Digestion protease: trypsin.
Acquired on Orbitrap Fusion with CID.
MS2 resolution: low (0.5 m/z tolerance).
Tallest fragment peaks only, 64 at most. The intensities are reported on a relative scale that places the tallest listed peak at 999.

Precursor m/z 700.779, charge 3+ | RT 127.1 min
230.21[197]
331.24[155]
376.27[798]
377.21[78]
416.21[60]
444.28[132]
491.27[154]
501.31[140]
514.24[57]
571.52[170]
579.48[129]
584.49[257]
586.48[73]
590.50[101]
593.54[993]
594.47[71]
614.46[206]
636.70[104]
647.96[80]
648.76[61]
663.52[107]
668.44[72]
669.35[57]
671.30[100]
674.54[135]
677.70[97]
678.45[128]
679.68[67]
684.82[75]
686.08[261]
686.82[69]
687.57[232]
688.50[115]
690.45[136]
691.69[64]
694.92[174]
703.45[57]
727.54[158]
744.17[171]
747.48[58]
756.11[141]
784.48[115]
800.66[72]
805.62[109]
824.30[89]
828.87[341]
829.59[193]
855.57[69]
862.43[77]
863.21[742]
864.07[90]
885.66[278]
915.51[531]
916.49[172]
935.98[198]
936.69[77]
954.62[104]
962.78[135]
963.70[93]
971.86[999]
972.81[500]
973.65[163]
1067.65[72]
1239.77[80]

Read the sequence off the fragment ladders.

Precursor record: m/z 700.779 | charge 3+ | neutral mass 2099.315 Da.

y ions read from the C-terminal end; the starting point is water plus a proton (19.018):
y1 376.27: +357.25 = K(+229.16)
y2 491.27: +115.00 = D
y3 590.50: +99.23 = V
y4 703.45: +112.95 = L/I
y6 915.51: +212.06 = a gap consistent with D + P, or L/I + V
From the end of the y ladder to the whole peptide (MH+): 1184.81 = a stretch of undetermined residues

Start at 1.007 (a proton) and follow the b series from the N-terminus:
b1 331.24: +330.23 = T with the terminal +229.16
b2 444.28: +113.04 = L/I
b3 501.31: +57.03 = G
b4 614.46: +113.15 = L/I
b5 727.54: +113.08 = L/I

From b 727.54, y 915.51 and the neutral mass: 458.28 = a gap consistent with K(+229.16) + T

Combined: (tmt)-TLGLL<gap 458.28><gap 212.06>LVDK(tmt). These steps give only the mass of each gap. Mass does not tell L from I, so L stands for either.

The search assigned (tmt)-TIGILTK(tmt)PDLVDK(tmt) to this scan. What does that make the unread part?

458.28: TK(tmt), 458.306 by calculation
212.06: PD, 212.080 by calculation
The peptide's calculated mass is 2099.317 Da.

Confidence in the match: confident, 99%
Peak identities:
331.24 → b1
376.27 → y1
377.21 → y1 M+1
444.28 → b2
491.27 → y2
501.31 → b3
584.49 → b7-H2O++
586.48 → a4
590.50 → y3
593.54 → b7++
614.46 → b4
678.45 → y8-H2O++
687.57 → y8++
690.45 → b9-H2O++
694.92 → precursor-H2O+++
703.45 → y4
727.54 → b5
744.17 → y9++
756.11 → b10++
800.66 → y10++
805.62 → b11++
828.87 → y11++
863.21 → b12++
885.66 → y12++
915.51 → y6
916.49 → y6 M+1